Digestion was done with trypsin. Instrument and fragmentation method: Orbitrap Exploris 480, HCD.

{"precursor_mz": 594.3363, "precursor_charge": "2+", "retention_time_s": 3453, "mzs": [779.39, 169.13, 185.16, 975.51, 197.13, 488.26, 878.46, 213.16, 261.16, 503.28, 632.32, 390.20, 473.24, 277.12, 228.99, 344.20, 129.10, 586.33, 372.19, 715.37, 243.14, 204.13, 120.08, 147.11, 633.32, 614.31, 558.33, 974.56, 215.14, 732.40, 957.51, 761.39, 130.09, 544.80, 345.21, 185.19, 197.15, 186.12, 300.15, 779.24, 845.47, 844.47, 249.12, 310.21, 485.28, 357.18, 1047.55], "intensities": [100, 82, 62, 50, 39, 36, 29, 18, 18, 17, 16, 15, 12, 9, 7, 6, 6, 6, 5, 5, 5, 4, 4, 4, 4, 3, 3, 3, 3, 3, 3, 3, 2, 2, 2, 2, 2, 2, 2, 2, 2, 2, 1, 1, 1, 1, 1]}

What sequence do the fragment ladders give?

The neutral mass is 1186.658 Da for the 2+ precursor at m/z 594.3363.

From the C-terminus, the y series, with water plus one proton (19.018) as its origin:
y1 147.11: +128.09 = K
y2 204.13: +57.02 = G
y3 261.16: +57.03 = G
y4 390.20: +129.04 = E
y5 503.28: +113.08 = L/I
y6 632.32: +129.04 = E
y7 779.39: +147.07 = F
y8 878.46: +99.07 = V
y9 975.51: +97.05 = P
Last y ion to MH+: 212.16 = a gap that fits L/I + V (order open)

b series | from N-terminus | start H+ (1.007):
b2 213.16: +212.15 = a gap that fits L/I + V (order open)
b3 310.21: +97.05 = P

That gives <212.15>PVFELEGGK; these steps do not settle the rest. Any L could be I.

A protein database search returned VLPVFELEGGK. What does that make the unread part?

- VL: calculated 212.152, observed 212.15
Total: 1186.660 Da calculated, 1186.658 Da from the precursor.

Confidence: 99%
Interpreted peaks:
120.08  imm(F)
129.10  y1-H2O
130.09  y1-NH3
147.11  y1
169.13  PV-CO internal
185.16  a2
186.12  y2-H2O
197.13  PV internal
204.13  y2
213.16  b2
215.14  EL-CO internal
243.14  EL internal
249.12  FE-CO internal
261.16  y3
277.12  FE internal
310.21  b3
344.20  PVF internal
357.18  LEGG internal
372.19  y4-H2O
390.20  y4
473.24  PVFE internal
485.28  y5-H2O
488.26  y9++
503.28  y5
544.80  y10++
586.33  PVFEL internal
614.31  y6-H2O
632.32  y6
715.37  PVFELE internal
761.39  y7-H2O
779.39  y7
878.46  y8
957.51  y9-H2O
975.51  y9